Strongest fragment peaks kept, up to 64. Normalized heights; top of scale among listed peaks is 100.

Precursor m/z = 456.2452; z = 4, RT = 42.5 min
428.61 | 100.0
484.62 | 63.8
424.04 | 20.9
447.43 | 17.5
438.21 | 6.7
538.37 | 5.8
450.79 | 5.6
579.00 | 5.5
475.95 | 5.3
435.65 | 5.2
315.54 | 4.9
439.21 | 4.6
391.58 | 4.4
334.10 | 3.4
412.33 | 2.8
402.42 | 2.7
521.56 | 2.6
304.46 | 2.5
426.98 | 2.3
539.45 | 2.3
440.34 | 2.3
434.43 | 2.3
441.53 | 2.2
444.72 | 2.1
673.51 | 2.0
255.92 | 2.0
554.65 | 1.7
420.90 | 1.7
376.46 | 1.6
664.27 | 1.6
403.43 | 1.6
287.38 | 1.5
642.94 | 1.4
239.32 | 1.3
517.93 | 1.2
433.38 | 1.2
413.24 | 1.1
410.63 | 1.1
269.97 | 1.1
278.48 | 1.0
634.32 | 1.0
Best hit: FRPHQDADPEK(tmt)PR (prob. 0.99)
Chemical formula: C77[13C]4H125N24[15N]O23; Monoisotopic mass: 1820.9485 Da; Error: +1.8 ppm; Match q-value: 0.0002; Protein: Cell surface hyaluronidase (Cemip2, Q5FWI3); Taxon: Mus musculus; Observed mass: 1820.952 Da
Explained peaks:
428.61 | 100.0 = y5++
484.62 | 63.8 = b8++
424.04 | 20.9 = unassigned
447.43 | 17.5 = unassigned
438.21 | 6.7 = unassigned
538.37 | 5.8 = b4
450.79 | 5.6 = unassigned
579.00 | 5.5 = y8++
475.95 | 5.3 = unassigned
435.65 | 5.2 = unassigned
315.54 | 4.9 = unassigned
439.21 | 4.6 = unassigned
391.58 | 4.4 = unassigned
334.10 | 3.4 = unassigned
412.33 | 2.8 = unassigned
402.42 | 2.7 = unassigned
521.56 | 2.6 = unassigned
304.46 | 2.5 = unassigned
426.98 | 2.3 = unassigned
539.45 | 2.3 = b4 isotope
440.34 | 2.3 = unassigned
434.43 | 2.3 = unassigned
441.53 | 2.2 = unassigned
444.72 | 2.1 = unassigned
673.51 | 2.0 = unassigned
255.92 | 2.0 = unassigned
554.65 | 1.7 = unassigned
420.90 | 1.7 = unassigned
376.46 | 1.6 = unassigned
664.27 | 1.6 = unassigned
403.43 | 1.6 = unassigned
287.38 | 1.5 = unassigned
642.94 | 1.4 = unassigned
239.32 | 1.3 = unassigned
517.93 | 1.2 = unassigned
433.38 | 1.2 = unassigned
413.24 | 1.1 = unassigned
410.63 | 1.1 = unassigned
269.97 | 1.1 = unassigned
278.48 | 1.0 = unassigned
634.32 | 1.0 = unassigned

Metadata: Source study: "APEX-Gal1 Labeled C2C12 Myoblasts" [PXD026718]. The sample was prepared from Mus musculus. Recorded for this sample: strain: C2C12; material: myoblast cells; treatment: APEX-galectin-1 proximity labeling; extract: streptavidin enrichment of biotinylated proteins. Digestion was done with trypsin. MS2 spectra: CID, acquired on Orbitrap Fusion. Fragment masses are of low resolution, good to about 0.5 m/z.